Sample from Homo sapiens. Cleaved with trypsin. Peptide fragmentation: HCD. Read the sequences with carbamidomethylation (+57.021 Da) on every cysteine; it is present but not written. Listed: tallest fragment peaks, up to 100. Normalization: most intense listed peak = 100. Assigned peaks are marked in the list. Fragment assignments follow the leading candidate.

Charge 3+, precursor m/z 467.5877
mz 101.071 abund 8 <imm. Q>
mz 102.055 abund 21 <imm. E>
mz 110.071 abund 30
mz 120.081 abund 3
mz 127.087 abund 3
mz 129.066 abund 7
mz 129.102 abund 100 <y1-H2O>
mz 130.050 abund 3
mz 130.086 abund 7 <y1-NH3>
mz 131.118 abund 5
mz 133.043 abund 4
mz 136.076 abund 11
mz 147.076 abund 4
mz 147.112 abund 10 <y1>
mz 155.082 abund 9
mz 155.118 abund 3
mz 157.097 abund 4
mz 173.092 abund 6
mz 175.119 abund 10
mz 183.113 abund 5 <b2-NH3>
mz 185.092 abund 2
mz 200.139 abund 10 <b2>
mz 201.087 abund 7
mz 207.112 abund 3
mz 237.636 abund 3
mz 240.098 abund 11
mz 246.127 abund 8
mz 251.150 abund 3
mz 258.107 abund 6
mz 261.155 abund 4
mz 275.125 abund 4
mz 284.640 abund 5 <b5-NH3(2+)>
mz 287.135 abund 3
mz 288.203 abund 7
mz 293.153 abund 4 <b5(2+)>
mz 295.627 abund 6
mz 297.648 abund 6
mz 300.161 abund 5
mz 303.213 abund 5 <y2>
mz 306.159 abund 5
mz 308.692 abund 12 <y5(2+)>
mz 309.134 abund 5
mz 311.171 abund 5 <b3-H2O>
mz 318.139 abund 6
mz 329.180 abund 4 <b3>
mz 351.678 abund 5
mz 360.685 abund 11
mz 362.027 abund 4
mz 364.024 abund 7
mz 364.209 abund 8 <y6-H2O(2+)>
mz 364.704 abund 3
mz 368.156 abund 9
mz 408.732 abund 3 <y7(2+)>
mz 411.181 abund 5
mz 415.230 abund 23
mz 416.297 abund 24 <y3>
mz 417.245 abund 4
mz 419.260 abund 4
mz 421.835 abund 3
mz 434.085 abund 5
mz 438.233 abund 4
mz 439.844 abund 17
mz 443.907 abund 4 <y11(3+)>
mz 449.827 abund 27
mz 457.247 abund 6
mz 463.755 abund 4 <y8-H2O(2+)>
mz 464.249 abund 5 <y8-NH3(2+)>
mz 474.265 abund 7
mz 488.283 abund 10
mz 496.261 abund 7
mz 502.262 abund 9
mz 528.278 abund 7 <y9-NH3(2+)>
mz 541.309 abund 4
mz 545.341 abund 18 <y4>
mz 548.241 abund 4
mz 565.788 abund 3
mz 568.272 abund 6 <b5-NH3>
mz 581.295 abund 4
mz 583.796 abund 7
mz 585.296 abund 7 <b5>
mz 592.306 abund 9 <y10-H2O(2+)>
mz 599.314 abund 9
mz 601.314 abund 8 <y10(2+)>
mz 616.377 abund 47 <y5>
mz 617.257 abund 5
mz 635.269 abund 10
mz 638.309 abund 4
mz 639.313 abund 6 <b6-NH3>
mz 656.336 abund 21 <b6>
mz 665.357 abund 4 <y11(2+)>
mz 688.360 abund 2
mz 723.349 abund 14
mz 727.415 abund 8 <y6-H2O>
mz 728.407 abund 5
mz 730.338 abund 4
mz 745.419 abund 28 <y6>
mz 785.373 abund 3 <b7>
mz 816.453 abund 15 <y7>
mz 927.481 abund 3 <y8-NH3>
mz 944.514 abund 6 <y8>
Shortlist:
1. AKEQQAEAELRK (very strong)
PTMs: none
Calculated monoisotopic mass: 1399.7419 Da
Precursor error: -0.5 ppm
Cleavages seen: 11 of 11
From protein: Coiled-coil domain-containing protein 63 (CCDC63, Q8NA47)
Location: 22-33
Organism: Homo sapiens
Residues the ladder does not order: none